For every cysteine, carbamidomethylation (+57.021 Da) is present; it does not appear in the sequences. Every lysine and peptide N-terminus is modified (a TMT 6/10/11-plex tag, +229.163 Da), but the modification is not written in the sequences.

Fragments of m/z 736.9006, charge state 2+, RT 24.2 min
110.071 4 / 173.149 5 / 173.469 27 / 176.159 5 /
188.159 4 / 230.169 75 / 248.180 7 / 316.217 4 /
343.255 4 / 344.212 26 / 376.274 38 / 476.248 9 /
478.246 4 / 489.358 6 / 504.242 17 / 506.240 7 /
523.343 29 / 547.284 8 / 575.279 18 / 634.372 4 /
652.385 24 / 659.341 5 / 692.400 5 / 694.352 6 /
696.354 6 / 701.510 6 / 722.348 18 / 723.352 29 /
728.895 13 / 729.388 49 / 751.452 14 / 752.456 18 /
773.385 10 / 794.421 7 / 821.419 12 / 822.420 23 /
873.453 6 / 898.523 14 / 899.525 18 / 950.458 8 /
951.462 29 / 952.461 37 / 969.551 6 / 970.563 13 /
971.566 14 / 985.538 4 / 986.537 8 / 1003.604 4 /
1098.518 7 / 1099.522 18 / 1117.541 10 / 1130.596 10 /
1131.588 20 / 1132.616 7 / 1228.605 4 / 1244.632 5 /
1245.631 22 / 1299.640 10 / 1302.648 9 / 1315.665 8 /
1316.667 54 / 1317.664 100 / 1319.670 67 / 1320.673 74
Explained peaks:
376.274,y1 +K
523.343,y2 +F
652.385,y3 +E
751.452,y4 +V
898.523,y5 +F
969.551,y6 +A
344.212,b1 +N
504.242,b2 +C
575.279,b3 +A
722.348,b4 +F
821.419,b5 +V
950.458,b6 +E
634.372,y3-18
316.217,a1
476.248,a2
547.284,a3
694.352,a4
230.169,tag ion
Match: NCAFVEFK (0.99)
Mods: only the fixed ones; Monoisotopic mass: 1471.7899 Da; Error: -2.2 ppm; Share of listed intensity explained: 29%; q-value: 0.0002; Taxon: Chaetomium thermophilum; Neutral mass: 1471.787 Da

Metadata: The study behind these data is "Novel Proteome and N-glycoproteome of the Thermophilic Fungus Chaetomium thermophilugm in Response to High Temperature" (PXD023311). The analysed material came from Thermochaetoides thermophila. Sample conditions: strain: CGMCC 3.17990; material: mycelium; medium: CCM medium; time: 3 days growth; temperature: 30, 50 and 55 °C mixed in one TMT set; fraction: 9. Digest: trypsin. Run on Q Exactive Plus, fragmented with HCD.